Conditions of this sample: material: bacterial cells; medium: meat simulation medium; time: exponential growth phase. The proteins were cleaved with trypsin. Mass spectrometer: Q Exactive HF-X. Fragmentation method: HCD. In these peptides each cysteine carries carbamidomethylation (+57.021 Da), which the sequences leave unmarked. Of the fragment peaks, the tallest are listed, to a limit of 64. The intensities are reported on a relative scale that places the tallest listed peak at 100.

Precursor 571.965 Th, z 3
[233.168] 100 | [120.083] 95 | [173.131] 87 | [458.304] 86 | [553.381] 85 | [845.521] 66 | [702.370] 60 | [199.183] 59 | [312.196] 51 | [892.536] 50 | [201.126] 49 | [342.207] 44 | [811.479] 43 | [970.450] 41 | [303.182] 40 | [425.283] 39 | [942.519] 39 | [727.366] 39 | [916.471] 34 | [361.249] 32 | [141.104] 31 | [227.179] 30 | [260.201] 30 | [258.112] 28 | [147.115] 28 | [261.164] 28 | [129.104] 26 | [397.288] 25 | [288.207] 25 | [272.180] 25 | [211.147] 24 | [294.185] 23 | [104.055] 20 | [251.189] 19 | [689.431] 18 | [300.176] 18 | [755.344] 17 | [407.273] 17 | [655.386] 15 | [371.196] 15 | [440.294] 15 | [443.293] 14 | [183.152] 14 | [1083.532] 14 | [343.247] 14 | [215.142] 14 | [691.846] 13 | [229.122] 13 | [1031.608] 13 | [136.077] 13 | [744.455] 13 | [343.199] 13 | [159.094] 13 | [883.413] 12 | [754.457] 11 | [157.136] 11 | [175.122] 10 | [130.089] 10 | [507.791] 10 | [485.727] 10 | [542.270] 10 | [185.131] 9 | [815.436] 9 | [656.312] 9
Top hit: FIAADLLSQAEHDQR 99%
Modifications: none
Molecular formula: C74H116N22O25
Monoisotopic mass: 1712.8482 Da
Bond coverage: 7 of 14
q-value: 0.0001
Protein: Histidinol dehydrogenase (hisD, A0A1D2LKB4)
Measured neutral mass: 1712.873 Da
Explained peaks:
[233.168] 100 [a2] | [120.083] 95 [imm(F)] | [173.131] 87 [unknown] | [458.304] 86 [unknown] | [553.381] 85 [unknown] | [845.521] 66 [unknown] | [702.370] 60 [unknown] | [199.183] 59 [unknown] | [312.196] 51 [unknown] | [892.536] 50 [unknown] | [201.126] 49 [unknown] | [342.207] 44 [DLL internal] | [811.479] 43 [unknown] | [970.450] 41 [y8] | [303.182] 40 [y2] | [425.283] 39 [unknown] | [942.519] 39 [unknown] | [727.366] 39 [y13++] | [916.471] 34 [unknown] | [361.249] 32 [unknown] | [141.104] 31 [unknown] | [227.179] 30 [unknown] | [260.201] 30 [unknown] | [258.112] 28 [AAD internal] | [147.115] 28 [unknown] | [261.164] 28 [b2] | [129.104] 26 [unknown] | [397.288] 25 [unknown] | [288.207] 25 [unknown] | [272.180] 25 [unknown] | [211.147] 24 [unknown] | [294.185] 23 [unknown] | [104.055] 20 [unknown] | [251.189] 19 [unknown] | [689.431] 18 [unknown] | [300.176] 18 [unknown] | [755.344] 17 [unknown] | [407.273] 17 [unknown] | [655.386] 15 [unknown] | [371.196] 15 [IAAD internal] | [440.294] 15 [unknown] | [443.293] 14 [unknown] | [183.152] 14 [unknown] | [1083.532] 14 [y9] | [343.247] 14 [unknown] | [215.142] 14 [unknown] | [691.846] 13 [y12++] | [229.122] 13 [unknown] | [1031.608] 13 [unknown] | [136.077] 13 [unknown] | [744.455] 13 [unknown] | [343.199] 13 [unknown] | [159.094] 13 [unknown] | [883.413] 12 [y7] | [754.457] 11 [unknown] | [157.136] 11 [unknown] | [175.122] 10 [y1] | [130.089] 10 [unknown] | [507.791] 10 [unknown] | [485.727] 10 [y8++] | [542.270] 10 [y9++] | [185.131] 9 [unknown] | [815.436] 9 [unknown] | [656.312] 9 [unknown]